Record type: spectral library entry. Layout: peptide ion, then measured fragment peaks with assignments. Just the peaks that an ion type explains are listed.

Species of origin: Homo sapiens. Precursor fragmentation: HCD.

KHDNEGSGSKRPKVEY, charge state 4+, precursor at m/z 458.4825
102.055,37% E immonium
110.071,24% H immonium
136.076,54% Y immonium
182.081,56% y1
239.606,22% b4-NH3++
249.135,17% b2-NH3
253.093,10% internal HD
266.161,12% b2
293.113,40% y2-H2O
304.127,15% b5-NH3++
312.641,15% b5++
381.189,14% b3
454.225,18% p-NH3++++
478.205,26% b4-NH3
532.298,38% y9++
575.815,53% y10++
595.318,14% y11-H2O++
604.325,100% y11++
659.837,14% y12-H2O++
668.843,11% y12++
Probability: 99%

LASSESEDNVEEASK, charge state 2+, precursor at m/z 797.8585
102.055,20% E immonium
129.102,12% y1-H2O
130.086,7% y1-NH3
147.077,14% internal SS-CO
147.113,19% y1
157.061,15% internal SS-H2O
157.134,92% a2
159.076,13% internal AS
175.071,17% internal SS
185.128,100% b2
189.087,14% internal SE-CO
199.071,15% internal SE-H2O
217.082,24% internal SE
234.145,34% y2
254.150,12% b3-H2O
272.161,24% b3
286.103,33% internal SSE-H2O
304.114,16% internal SSE
305.182,36% y3
341.182,10% b4-H2O
416.214,13% y4-H2O
434.224,41% y4
446.151,7% internal SEDN
545.254,13% y5-H2O
563.268,54% y5
662.336,21% y6
776.380,30% y7
891.407,43% y8
1020.449,33% y9
1089.471,8% y10-H2O
1107.482,69% y10
1218.512,8% y11-H2O
1236.524,15% y11
1323.556,14% y12
1410.588,16% y13
Probability: 99%

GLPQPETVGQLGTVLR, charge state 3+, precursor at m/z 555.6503
143.118,15% a2
171.113,8% b2
175.119,9% y1
186.087,13% internal GQ
198.124,6% internal PQ-CO
226.118,44% internal PQ
227.102,6% internal PE
288.203,7% y2
310.140,7% internal PET-H2O
328.150,9% internal PET
387.269,6% y3
452.213,8% internal PQPE
488.320,15% y4
527.330,11% y5-H2O
545.341,100% y5
553.261,14% internal PQPET
612.299,6% internal PETVGQ
640.417,7% y6-H2O
652.328,14% internal PQPETV
658.424,42% y6
786.482,9% y7
826.483,9% y8-NH3
843.504,25% y8
1007.520,6% b10
1043.623,9% y10
1269.715,12% y12
Probability: 99%

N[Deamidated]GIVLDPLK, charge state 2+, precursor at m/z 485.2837
129.102,7% y1-H2O
130.086,6% y1-NH3
145.061,4% a2
147.113,16% y1
173.056,7% b2
183.149,13% internal PL-CO
185.165,13% internal IV-CO
211.144,10% internal PL
213.088,2% internal DP
213.160,5% internal IV
242.186,1% y2-H2O
258.145,22% a3
260.197,7% y2
268.129,2% b3-H2O
286.139,19% b3
326.171,6% internal LDP
328.187,3% internal VLD
339.239,4% y3-H2O
357.249,100% y3
385.208,3% b4
425.238,2% internal VLDP
439.254,2% internal LDPL
454.269,3% y4-H2O
455.255,2% y4-NH3
472.277,14% y4
585.360,33% y5
684.429,54% y6
797.513,3% y7
854.537,2% y8
Probability: 99%

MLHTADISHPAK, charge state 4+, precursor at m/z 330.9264
110.072,53% H immonium
129.103,14% y1-H2O
130.087,8% y1-NH3
145.098,12% internal TA-CO
147.114,19% y1
158.106,31% y3++
173.093,11% internal TA
201.125,25% y2-NH3
218.152,14% y2
251.152,36% internal LH
270.152,12% y5++
315.205,69% y3
326.422,9% p-H2O++++
359.523,42% y10+++
382.194,10% b3
384.209,27% y7++
397.218,100% y11+++
419.727,13% y8++
452.264,9% y4
470.252,23% y9++
529.777,9% y10-H2O++
539.297,38% y5
767.410,17% y7
Probability: 99%